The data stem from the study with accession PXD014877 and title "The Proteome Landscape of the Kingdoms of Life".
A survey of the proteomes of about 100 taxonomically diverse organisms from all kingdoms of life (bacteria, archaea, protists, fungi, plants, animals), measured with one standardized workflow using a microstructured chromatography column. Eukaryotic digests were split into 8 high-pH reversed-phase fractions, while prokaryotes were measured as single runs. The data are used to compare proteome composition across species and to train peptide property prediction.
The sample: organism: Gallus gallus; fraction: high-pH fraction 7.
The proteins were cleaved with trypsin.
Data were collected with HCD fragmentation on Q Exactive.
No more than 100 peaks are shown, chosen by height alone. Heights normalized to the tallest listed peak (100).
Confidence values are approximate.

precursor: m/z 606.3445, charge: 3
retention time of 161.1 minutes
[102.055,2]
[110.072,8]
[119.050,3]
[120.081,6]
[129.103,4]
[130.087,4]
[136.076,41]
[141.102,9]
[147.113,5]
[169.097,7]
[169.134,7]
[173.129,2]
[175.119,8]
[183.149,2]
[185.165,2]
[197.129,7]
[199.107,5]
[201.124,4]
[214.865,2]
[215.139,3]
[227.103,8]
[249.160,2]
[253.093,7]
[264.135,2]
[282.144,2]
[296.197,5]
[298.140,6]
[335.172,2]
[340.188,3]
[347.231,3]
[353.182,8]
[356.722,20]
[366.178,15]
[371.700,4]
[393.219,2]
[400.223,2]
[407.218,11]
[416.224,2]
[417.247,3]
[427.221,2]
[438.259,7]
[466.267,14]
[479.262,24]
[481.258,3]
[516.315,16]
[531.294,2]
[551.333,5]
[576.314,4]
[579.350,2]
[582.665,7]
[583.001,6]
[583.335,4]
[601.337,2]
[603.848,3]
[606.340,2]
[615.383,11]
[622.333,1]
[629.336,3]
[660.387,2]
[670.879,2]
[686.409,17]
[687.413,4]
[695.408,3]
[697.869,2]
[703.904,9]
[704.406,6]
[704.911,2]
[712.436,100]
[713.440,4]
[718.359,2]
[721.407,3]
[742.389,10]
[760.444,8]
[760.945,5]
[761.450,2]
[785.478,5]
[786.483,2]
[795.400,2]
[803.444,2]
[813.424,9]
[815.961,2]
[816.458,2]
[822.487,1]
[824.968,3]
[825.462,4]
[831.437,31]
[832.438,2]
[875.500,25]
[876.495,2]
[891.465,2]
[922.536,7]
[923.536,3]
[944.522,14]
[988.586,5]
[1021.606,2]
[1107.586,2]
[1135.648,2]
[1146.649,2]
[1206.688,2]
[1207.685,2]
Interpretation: APEISLANVHVPLESIK (very strong, 99%)
Modified residues: none
Bonds covered: 13 of 16
Precursor neutral mass: 1816.012 Da
Peak annotations: [(102.06, "E immonium"), (110.07, "H immonium"), (129.10, "y1-H2O"), (130.09, "y1-NH3"), (141.10, "a2"), (147.11, "y1"), (169.10, "b2"), (298.14, "b3"), (347.23, "y3"), (582.67, "y16^3"), (583.00, "y16^3 iso1"), (583.34, "y16^3 iso2"), (603.85, "y11^2"), (606.34, "p^3"), (660.39, "y12^2"), (686.41, "y6"), (687.41, "y6 iso1"), (703.90, "y13^2"), (704.41, "y13^2 iso1"), (704.91, "y13^2 iso2"), (760.44, "y14^2"), (760.95, "y14^2 iso1"), (761.45, "y14^2 iso2"), (785.48, "y7"), (786.48, "y7 iso1"), (815.96, "y15-H2O^2"), (816.46, "y15-NH3^2"), (824.97, "y15^2"), (825.46, "y15^2 iso1"), (922.54, "y8"), (923.54, "y8 iso1"), (1021.61, "y9"), (1135.65, "y10"), (1206.69, "y11"), (1207.69, "y11 iso1")]